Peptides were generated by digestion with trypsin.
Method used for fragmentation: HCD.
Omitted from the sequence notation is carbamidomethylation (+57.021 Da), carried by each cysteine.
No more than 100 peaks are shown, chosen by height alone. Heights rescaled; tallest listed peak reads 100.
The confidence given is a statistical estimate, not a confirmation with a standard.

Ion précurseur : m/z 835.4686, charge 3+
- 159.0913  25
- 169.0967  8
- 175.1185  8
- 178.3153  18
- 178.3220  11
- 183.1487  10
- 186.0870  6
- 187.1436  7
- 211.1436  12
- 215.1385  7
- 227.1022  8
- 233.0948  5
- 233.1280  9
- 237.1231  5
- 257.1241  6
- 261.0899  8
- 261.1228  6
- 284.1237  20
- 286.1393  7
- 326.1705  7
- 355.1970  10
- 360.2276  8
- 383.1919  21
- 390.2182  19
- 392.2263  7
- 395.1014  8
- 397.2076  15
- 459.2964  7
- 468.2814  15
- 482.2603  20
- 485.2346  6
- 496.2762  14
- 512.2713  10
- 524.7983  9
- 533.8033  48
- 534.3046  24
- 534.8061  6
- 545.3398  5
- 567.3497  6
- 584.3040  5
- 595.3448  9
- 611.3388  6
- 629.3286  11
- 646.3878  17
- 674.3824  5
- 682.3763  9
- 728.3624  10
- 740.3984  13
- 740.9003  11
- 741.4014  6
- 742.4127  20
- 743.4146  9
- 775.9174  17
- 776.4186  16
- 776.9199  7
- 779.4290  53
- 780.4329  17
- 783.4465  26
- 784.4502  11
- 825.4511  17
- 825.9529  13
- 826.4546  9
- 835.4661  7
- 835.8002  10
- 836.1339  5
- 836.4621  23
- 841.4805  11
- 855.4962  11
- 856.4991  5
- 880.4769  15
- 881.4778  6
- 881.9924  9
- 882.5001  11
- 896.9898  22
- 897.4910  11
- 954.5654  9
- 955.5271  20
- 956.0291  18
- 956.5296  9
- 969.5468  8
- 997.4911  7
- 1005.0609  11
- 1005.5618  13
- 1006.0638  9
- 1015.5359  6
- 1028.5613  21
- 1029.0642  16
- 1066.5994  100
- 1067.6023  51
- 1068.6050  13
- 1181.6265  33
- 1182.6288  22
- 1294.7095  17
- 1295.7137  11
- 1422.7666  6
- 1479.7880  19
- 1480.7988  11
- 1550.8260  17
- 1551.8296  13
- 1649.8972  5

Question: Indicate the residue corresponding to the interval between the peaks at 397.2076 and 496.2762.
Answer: Subtraction gives 99.0686, which matches the residue mass of valine (V) (99.0684).

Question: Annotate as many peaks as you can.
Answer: 1066.60 y10 | 1067.60 y10+i | 533.80 y10^2 | 1181.63 y11 | 783.45 y7 | 534.30 y10^2+i | 1182.63 y11+i | 383.19 int. PADV | 955.53 y18^2 | 284.12 int. PAD | 482.26 int. PADVV | 742.41 b7 | 1479.79 y14 | 956.03 y18^2+i | 1550.83 y15 | 775.92 y15^2 | 1294.71 y12 | 825.45 y16^2 | 646.39 y6 | 776.42 y15^2+i | 468.28 a5 | 397.21 b4 | 496.28 b5 | 740.40 y14^2 | 1551.83 y15+i | 1068.61 y10+2i | 825.95 y16^2+i | 1005.56 y19^2+i | 211.14 b2 | 784.45 y7+i | 855.50 b8 | 882.50 y17^2+i | 1295.71 y12+i | 740.90 y14^2+i | 1480.80 y14+i | 629.33 int. PADVVF | 1005.06 y19^2 | 835.80 precursor^3+i | 183.15 a2 | 524.80 y10-18^2 | 826.45 y16^2+2i | 595.34 b6 | 956.53 y18^2+2i | 881.99 y17^2 | 954.57 b9 | 743.41 b7+i | 1006.06 y19^2+2i | 969.55 y9 | 360.23 int. VFL | 175.12 y1 | 169.10 int. PA | 835.47 precursor^3 | 459.30 int. VVFL | 286.14 int. ADV | 326.17 int. LDP | 776.92 y15^2+2i | 392.23 y7^2 | 186.09 int. GQ | 567.35 a6 | 1422.77 y13 | 741.40 y14^2+2i | 534.81 y10^2+2i | 257.12 int. AGQ | 545.34 y5 | 856.50 b8+i | 836.13 precursor^3+2i | 1649.90 y16

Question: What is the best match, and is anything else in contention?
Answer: LPADVVFLVAGQLDPSVHTTAVVR, very strong

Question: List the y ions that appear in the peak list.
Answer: y1, y5, y6, y7, y9, y10, y11, y12, y13, y14, y15, y16, y17, y18 and y19.

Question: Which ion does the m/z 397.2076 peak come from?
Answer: The peak at m/z 397.2076 is assigned to b4, which represents the first 4 residues (LPAD), charge 1+.